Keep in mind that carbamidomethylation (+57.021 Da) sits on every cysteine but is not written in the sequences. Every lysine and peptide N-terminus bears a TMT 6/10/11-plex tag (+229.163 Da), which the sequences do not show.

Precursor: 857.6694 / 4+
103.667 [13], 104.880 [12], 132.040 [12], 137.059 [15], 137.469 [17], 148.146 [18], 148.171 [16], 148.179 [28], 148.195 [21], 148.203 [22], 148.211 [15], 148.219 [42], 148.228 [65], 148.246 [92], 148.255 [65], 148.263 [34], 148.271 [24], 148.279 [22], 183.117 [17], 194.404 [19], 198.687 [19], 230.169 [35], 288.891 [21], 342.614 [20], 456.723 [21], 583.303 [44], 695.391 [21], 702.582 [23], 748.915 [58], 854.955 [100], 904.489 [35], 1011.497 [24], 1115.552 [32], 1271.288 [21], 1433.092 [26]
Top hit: HTDTNNQSACFDVPDQKPVSTPPEER
Confidence in the match: fairly high
Not ruled out: none
Modifications: only the fixed ones; Theoretical neutral mass: 3426.6516 Da; Share of listed intensity explained: 30%; Bond coverage: 6 of 25; Protein match: BAT2 N-terminal domain-containing protein (PRRC2C, A0ABI7WD04); Species: Felis catus; Measured neutral mass: 3426.648 Da; Order not shown by the fragments: H1-D3, T4-N6, Q7-A9, C10-D12, P14-D15, Q16-R26
Peaks accounted for:
m/z 230.169: intact tag
m/z 456.723: b6^2
m/z 583.303: b3
m/z 748.915: y11^2
m/z 854.955: y13^2
m/z 904.489: y14^2
m/z 1115.552: y17^2

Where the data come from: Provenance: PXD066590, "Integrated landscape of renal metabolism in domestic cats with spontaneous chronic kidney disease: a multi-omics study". The sample under study is from Felis catus. The sample: material: kidney cortex. Digested with trypsin. Instrument of acquisition: Orbitrap Fusion Lumos.